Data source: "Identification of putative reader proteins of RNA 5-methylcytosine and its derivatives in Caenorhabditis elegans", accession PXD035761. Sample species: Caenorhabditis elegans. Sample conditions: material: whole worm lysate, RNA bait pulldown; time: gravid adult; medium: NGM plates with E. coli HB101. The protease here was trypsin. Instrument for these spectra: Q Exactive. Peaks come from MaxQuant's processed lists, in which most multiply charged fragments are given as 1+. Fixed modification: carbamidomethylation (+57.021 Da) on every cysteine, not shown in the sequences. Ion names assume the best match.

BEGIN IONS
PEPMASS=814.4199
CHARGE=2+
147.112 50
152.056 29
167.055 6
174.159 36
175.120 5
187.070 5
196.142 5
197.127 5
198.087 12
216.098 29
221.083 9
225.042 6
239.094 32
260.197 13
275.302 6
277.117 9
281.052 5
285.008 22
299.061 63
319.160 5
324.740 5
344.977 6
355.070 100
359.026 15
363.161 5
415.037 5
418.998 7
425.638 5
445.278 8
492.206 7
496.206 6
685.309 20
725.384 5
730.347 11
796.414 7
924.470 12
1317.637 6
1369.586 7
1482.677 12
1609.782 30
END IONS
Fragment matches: y1 +K at 147.112, y7 at 725.384, y8 +A at 796.414, y9 +Q at 924.470, b2 +TN at 216.098, b3 +F at 363.161, b4 +E at 492.206, b2-18 at 198.087
Peptide call: TNFELVQAYAATATK
Match probability: 99%
PTMs: none
Chemical formula: C73H114N18O24
Theoretical neutral mass: 1626.8253 Da
Precursor mass error: -0.1 ppm
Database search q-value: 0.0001
Protein: WD_REPEATS_REGION domain-containing protein (CELE_Y45F10D.7, O62477)
Taxon: Caenorhabditis elegans
Precursor neutral mass: 1626.825 Da